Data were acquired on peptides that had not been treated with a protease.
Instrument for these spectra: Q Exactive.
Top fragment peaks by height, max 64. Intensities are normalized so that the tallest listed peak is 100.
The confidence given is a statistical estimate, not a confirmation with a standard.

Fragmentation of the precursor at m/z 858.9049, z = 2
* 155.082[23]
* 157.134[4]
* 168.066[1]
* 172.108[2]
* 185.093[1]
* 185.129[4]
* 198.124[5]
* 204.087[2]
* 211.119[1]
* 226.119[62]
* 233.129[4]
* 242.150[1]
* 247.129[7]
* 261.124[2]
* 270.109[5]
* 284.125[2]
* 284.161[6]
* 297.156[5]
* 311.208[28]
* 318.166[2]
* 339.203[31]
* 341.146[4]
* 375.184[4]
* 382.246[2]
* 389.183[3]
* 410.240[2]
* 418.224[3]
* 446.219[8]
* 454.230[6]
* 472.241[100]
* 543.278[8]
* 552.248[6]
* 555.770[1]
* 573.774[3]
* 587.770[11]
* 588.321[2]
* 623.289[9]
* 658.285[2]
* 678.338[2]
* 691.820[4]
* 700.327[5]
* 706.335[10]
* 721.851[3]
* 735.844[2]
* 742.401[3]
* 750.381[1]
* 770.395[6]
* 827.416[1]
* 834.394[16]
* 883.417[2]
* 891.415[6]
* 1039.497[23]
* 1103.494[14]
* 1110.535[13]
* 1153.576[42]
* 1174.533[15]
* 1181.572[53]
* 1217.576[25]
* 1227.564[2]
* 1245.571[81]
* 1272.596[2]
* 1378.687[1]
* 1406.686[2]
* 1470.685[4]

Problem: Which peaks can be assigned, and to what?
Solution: 247.129 [y2 +LD]; 318.166 [y3 +A]; 472.241 [y5 +PG]; 883.417 [y10]; 375.184 [b3 +ARM[Oxidation]]; 446.219 [b4 +A]; 706.335 [b6 +PY]; 834.394 [b7 +Q]; 891.415 [b8 +G]; 1103.494 [b10 +PD]; 552.248 [b10^2+]; 1174.533 [b11 +A]; 587.770 [b11^2+]; 1245.571 [b12 +A]; 623.289 [b12^2+]; 700.327 [b14^2+ +PG]; 1470.685 [b15 +A]; 735.844 [b15^2+]; 454.230 [y5-18]; 211.119 [b2-17]; 770.395 [b7-64]; 827.416 [b8-64]; 1039.497 [b10-64]; 1110.535 [b11-64]; 1181.572 [b12-64]; 1227.564 [b12-18]; 1406.686 [b15-64]; 418.224 [a4]; 678.338 [a6]; 1217.576 [a12]; 155.082 [int GP]; 157.134 [int AL-28]; 185.129 [int AL]; 226.119 [int APG]; 233.129 [int PY-28]; 242.150 [int GAL]; 261.124 [int PY]; 270.109 [int GPD]; 284.125 [int PDA]; 297.156 [int AAPG]; 339.203 [int PGAL]; 341.146 [int GPDA]; 389.183 [int PYQ]; 658.285 [int PYQGPD]

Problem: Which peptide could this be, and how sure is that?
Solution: ARM[Oxidation]APYQGPDAAPGALD
How sure: 98%

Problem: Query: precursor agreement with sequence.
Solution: Theory gives m/z 858.9041; the error is then +0.9 ppm.

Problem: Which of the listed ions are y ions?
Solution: y2, y3, y5 and y10.